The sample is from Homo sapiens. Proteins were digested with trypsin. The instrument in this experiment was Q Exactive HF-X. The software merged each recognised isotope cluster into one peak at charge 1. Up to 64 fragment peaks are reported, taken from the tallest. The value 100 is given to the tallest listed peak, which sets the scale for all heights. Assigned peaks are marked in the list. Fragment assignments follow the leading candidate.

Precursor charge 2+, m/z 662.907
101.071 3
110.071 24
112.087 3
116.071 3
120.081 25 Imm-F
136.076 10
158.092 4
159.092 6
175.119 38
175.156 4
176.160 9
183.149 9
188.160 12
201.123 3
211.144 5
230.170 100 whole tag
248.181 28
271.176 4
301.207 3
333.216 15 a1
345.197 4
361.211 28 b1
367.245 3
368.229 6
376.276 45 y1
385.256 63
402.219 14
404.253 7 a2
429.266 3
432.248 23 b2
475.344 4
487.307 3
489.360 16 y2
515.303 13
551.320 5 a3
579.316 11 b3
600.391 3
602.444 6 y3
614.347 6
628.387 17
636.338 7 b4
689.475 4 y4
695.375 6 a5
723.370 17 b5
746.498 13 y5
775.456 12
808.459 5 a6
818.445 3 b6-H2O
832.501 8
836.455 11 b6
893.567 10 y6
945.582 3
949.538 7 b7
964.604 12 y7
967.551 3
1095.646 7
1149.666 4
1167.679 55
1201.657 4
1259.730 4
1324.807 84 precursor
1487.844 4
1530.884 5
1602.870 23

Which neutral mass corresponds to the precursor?
Neutral mass: 1323.799 Da; formula: (m/z − 1.00728) × 2.

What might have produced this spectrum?
(+229.16)-MAFGSLLK(+229.16)
Certainty: confident

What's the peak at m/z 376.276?
The peak at m/z 376.276 is the ion y1, which here means the last residue (K), charge 1+.

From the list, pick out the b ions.
b1, b2, b3, b4, b5, b6 and b7.